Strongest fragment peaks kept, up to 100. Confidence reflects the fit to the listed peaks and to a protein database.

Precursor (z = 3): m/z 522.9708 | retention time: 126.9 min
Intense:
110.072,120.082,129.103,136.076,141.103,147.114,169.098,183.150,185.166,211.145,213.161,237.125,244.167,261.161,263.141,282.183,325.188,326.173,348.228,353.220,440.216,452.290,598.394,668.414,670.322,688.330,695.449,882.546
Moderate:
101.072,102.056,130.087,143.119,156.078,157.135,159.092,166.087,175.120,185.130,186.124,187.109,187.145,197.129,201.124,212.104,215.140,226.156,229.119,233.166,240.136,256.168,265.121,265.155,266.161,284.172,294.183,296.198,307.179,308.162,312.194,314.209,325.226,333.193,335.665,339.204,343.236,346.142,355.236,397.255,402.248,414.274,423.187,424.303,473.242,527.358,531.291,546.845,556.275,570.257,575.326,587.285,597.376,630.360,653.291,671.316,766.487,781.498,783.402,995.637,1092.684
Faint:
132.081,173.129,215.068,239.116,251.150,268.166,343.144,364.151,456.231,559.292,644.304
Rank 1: NPIDFTIAPALAVPK
Chance of being right: 0.99
Competing matches: nothing close
Mods: none | Precursor error: +5.6 ppm | Matched intensity: 47% | Protein: Acetyl-CoA acetyltransferase (ERG10, A0A1D8PH52) | Species: Candida albicans | Measured neutral mass: 1565.891 Da | Order not fixed by the main ion series: N1-P2
Interpreted peaks: 244.167 -> y2, 353.220 -> internal-IAPA, 348.228 -> y7 2+, 695.449 -> y7, 452.290 -> internal-PALAV, 282.183 -> internal-IAP, 120.082 -> Imm-F, 670.322 -> b6-H2O, 147.114 -> y1, 326.173 -> internal-PID, 440.216 -> b4, 688.330 -> b6, 129.103 -> y1-H2O, 325.188 -> b3, 598.394 -> y6, 325.226 -> y3-H2O, 226.156 -> y2-H2O, 212.104 -> b2, 587.285 -> b5, 527.358 -> y5, 308.162 -> b3-NH3, 130.087 -> y1-NH3, 256.168 -> internal-ALA, 783.402 -> b7-H2O, 343.236 -> y3, 414.274 -> y4, 766.487 -> y8, 570.257 -> b5-NH3, 423.187 -> b4-NH3, 473.242 -> internal-PIDF, 346.142 -> internal-DFT-H2O, 240.136 -> internal-APA, 307.179 -> b3-H2O, 355.236 -> internal-ALAV, 559.292 -> a5, 364.151 -> internal-DFT, 268.166 -> internal-AVP
Apparently also in the isolation window: VLTYPITIASILHK [z=3] - 213.161 -> b2, 284.172 -> y2, 314.209 -> b3, 397.255 -> y3, 597.376 -> y5, 668.414 -> y6, 781.498 -> y7, 882.546 -> y8, 995.637 -> y9, 1092.684 -> y10

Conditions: Derived from Candida albicans. Conditions of this sample: material: isolated mitochondria; extract: FASP trypsin digest. The protease used was trypsin. Peptides were fragmented with HCD and the spectra were recorded on LTQ Orbitrap Elite.